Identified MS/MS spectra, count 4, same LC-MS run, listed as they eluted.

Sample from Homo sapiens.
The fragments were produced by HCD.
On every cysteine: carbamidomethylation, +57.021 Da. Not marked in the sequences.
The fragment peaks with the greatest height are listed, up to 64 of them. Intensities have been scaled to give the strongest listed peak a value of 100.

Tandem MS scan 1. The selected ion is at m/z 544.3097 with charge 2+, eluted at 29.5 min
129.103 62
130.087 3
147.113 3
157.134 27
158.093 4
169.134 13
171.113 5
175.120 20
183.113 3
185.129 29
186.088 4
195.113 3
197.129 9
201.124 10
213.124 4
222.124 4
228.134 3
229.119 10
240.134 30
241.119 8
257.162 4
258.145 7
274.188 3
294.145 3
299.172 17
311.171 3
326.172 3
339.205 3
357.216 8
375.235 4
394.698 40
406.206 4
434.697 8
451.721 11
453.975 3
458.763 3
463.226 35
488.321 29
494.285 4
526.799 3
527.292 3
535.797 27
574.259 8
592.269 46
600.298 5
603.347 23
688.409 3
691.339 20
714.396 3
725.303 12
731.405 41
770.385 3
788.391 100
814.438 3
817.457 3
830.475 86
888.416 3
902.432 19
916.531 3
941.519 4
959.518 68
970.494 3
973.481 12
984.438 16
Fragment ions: 175.12 y1, 274.19 y2, 375.24 y3, 488.32 y4, 603.35 y5, 731.41 y6, 830.48 y7, 959.52 y8, 258.15 b2, 357.22 b3, 600.30 b5, 814.44 b7, 158.09 y1-NH3, 257.16 y2-NH3, 240.13 b2-H2O, 241.12 b2-NH3, 339.21 b3-H2O, 535.80 p-NH3^2+
Ranking:
1) KEVQDLTVR [0.99]
Modifications: none
Protein's organism: Homo sapiens

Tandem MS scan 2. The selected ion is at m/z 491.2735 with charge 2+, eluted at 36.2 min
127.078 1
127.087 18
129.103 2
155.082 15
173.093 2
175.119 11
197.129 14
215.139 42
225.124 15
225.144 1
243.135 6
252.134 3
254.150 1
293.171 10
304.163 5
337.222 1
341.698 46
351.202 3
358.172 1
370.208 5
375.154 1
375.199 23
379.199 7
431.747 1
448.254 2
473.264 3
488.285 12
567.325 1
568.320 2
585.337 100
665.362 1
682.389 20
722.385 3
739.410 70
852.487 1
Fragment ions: 175.12 y1, 304.16 y2, 375.20 y3, 488.29 y4, 585.34 y5, 293.17 y5^2+, 682.39 y6, 341.70 y6^2+, 739.41 y7, 370.21 y7^2+, 243.14 b2, 358.17 y3-NH3, 567.33 y5-H2O, 665.36 y6-NH3, 722.39 y7-NH3, 225.12 b2-H2O, 379.20 b4-H2O, 215.14 a2, 127.09 GP-CO internal, 155.08 GP internal, 252.13 GPP internal
Ranking:
1) ELGPPLAER [0.99]
Modifications: none
Protein's organism: Homo sapiens

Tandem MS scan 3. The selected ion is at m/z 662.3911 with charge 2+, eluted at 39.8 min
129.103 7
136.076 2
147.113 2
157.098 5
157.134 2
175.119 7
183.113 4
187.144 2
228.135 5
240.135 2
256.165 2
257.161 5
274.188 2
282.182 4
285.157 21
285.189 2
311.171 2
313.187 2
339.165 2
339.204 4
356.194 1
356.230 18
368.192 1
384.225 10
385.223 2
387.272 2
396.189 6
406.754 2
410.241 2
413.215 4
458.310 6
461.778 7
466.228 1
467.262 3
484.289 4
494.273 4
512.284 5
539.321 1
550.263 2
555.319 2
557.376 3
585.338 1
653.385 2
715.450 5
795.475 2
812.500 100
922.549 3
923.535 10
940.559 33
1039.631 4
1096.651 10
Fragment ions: 175.12 y1, 274.19 y2, 387.27 y3, 458.31 y4, 557.38 y5, 715.45 y7, 812.50 y8, 406.75 y8^2+, 940.56 y9, 1039.63 y10, 1096.65 y11, 228.14 b3, 285.16 b4, 384.23 b5, 512.28 b6, 257.16 y2-NH3, 795.48 y8-NH3, 922.55 y9-H2O, 923.54 y9-NH3, 461.78 y9-H2O^2+, 494.27 b6-H2O, 356.23 a5, 484.29 a6, 653.39 p-H2O^2+, 129.10 GV-CO internal, 157.10 GV internal, 256.17 VGV internal, 313.19 GVGV internal, 539.32 PGTVAL internal
Ranking:
1) AGVGVQPGTVALVR [0.99]
Modifications: none
Protein's organism: Homo sapiens

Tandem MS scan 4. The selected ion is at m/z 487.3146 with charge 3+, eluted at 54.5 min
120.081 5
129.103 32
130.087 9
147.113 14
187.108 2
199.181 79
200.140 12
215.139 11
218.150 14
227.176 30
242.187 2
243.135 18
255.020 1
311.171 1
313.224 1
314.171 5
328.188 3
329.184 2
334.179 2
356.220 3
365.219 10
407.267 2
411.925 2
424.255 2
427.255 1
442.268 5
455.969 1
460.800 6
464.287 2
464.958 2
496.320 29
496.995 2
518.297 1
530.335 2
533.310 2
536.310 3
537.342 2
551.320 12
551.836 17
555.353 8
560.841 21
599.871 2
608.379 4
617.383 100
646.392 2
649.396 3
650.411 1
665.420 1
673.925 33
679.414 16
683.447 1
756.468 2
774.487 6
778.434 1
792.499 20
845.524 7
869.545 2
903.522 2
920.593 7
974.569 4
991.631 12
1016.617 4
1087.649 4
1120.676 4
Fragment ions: 147.11 y1, 218.15 y2, 365.22 y3, 464.29 y4, 551.32 y5, 679.41 y6, 792.50 y7, 920.59 y8, 460.80 y8^2+, 991.63 y9, 496.32 y9^2+, 1120.68 y10, 560.84 y10^2+, 617.38 y11^2+, 411.93 y11^3+, 673.93 y12^2+, 227.18 b2, 129.10 y1-H2O, 130.09 y1-NH3, 200.14 y2-H2O, 533.31 y5-H2O, 774.49 y7-H2O, 551.84 y10-H2O^2+, 608.38 y11-H2O^2+, 199.18 a2, 187.11 SV internal, 215.14 LE-CO internal, 242.19 KL internal, 243.14 LE internal, 311.17 EAK-H2O internal, 313.22 AKL internal, 314.17 LEA internal, 329.18 EAK internal, 334.18 SVF internal, 356.22 LLE internal, 427.26 LLEA internal, 442.27 LEAK internal, 120.08 imm. F
Ranking:
1) LLLEAKLKSVFAK [0.99]
Modifications: none
Protein's organism: Homo sapiens